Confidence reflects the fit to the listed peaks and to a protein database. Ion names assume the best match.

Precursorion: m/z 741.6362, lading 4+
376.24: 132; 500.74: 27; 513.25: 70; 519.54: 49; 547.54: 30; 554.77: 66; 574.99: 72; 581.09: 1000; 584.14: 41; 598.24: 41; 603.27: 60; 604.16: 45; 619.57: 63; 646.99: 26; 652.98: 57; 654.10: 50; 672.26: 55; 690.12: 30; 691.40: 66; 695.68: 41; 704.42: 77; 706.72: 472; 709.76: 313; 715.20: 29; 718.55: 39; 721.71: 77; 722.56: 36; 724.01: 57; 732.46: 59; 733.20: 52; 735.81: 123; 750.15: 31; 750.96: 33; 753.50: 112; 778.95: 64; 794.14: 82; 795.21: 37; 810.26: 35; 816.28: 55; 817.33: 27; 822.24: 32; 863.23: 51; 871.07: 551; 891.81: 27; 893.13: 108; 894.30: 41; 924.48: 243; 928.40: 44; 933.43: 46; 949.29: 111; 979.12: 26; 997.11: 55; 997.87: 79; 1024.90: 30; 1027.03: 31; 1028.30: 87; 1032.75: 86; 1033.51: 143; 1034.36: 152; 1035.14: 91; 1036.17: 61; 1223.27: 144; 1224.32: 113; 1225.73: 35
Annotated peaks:
* 376.24 = y1
* 513.25 = y2
* 584.14 = y3
* 810.26 = y5
* 778.95 = y12 2+
* 822.24 = y13 2+
* 871.07 = y14 2+
* 581.09 = y14 3+
* 928.40 = y15 2+
* 794.14 = b4
* 893.13 = b5
* 1223.27 = b8
* 795.21 = b4 13C
* 894.30 = b5 13C
* 1224.32 = b8 13C
Top candidate: (tmt)-FC(cam)EQVNTDPSGPTHAPWLLAHK(tmt)
Reliability: 0.99
Modifications: a TMT 6/10/11-plex tag on the N-terminus, carbamidomethylation on C2 and a TMT 6/10/11-plex tag on K22
Molecular formula: C128[13C]8H205N33[15N]2O37S
Monoisotopic mass: 2962.5165 Da
Precursor error: -0.3 ppm

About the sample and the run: The sample was prepared from Mus musculus. Peptides were generated by digestion with trypsin. Fragmentation used: CID. Fragment tolerance: 0.5 m/z.